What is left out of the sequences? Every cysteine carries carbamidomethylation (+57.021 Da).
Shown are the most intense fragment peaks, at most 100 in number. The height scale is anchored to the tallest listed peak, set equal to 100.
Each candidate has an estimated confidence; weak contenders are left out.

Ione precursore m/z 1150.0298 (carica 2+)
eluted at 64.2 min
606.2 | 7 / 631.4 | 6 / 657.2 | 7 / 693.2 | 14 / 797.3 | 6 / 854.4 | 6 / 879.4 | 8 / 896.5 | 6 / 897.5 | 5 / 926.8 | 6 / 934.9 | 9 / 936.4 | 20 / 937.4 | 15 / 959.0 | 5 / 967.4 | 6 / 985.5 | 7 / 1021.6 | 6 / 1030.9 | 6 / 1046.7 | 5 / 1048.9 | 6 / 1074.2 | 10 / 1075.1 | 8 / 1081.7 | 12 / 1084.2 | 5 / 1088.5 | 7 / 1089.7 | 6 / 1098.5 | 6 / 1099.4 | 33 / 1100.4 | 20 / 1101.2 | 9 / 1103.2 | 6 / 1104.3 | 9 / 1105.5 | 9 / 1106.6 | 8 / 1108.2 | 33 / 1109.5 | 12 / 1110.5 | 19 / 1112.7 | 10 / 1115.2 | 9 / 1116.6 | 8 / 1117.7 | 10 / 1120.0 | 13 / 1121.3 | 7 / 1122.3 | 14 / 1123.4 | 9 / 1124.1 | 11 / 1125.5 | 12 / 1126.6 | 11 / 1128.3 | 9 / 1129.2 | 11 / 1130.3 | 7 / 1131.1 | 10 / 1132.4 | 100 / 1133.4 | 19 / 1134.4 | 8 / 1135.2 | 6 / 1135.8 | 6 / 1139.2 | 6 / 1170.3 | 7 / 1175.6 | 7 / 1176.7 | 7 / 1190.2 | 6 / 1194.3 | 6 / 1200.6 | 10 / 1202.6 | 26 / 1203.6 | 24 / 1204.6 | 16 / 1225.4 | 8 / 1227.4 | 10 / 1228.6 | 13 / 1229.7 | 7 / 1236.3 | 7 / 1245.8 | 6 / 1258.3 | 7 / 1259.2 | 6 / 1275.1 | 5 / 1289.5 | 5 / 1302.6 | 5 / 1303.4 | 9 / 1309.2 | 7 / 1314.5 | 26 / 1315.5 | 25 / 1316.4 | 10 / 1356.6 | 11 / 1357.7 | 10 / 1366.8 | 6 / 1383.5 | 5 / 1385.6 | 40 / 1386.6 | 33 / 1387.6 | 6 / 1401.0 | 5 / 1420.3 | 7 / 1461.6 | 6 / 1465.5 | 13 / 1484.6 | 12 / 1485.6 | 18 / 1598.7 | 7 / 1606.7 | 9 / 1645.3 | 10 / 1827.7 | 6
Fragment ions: 985.5: y8; 1314.5: b12; 967.4: y8-H2O; 896.5: b8-NH3; 1099.4: y10 or b9; 1200.6: b10 or y11; 1315.5: b12 13C
Top candidate: WEVAAERAWTGGTESEMFNK
Assignment confidence: toss-up
Could also be: none in contention

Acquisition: Organism of origin: Mus musculus. Conditions of this sample: material: pulmonary artery smooth muscle cells; treatment: hypoxia. Protease used: trypsin. Measurements were performed with Orbitrap Fusion ETD as the instrument. Fragment tolerance: 0.5 m/z.